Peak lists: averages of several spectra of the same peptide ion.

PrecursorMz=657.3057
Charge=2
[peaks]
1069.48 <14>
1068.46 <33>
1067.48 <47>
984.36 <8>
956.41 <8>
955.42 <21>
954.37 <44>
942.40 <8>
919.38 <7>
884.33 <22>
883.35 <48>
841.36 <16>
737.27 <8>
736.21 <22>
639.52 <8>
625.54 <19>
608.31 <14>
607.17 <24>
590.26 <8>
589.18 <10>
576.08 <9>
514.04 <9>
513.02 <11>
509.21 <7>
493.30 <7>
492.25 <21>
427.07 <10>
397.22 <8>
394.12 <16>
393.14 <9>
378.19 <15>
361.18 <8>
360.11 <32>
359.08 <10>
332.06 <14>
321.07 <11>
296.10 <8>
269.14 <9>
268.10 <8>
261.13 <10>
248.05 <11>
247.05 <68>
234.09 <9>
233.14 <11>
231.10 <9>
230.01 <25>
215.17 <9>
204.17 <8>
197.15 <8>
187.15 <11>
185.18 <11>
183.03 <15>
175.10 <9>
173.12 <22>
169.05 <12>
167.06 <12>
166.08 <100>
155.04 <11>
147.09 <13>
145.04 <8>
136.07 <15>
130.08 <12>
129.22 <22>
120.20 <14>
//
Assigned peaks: 147.09 (y1), 234.09 (y2), 321.07 (y3), 378.19 (y4), 492.25 (y5), 607.17 (y6), 736.21 (y7), 883.35 (y8), 954.37 (y9), 1067.48 (y10), 247.05 (b2), 360.11 (b3), 589.18 (y6-H2O), 919.38 (b8-NH3), 332.06 (a3), 493.30 (y5 isotope), 737.27 (y7 isotope), 884.33 (y8 isotope), 955.42 (y9 isotope), 1068.46 (y10 isotope)
Candidates: {"VM[Oxidation]LAFEDNGSSK": "99%"}
Mods: oxidation on M2
Monoisotopic mass: 1312.5969 Da
Stretches of unproven order: V1-M2

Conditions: Sampled organism(s): Zea mays. Fragmentation mode: HCD. The fragment scans are low resolution (about ±0.5 m/z).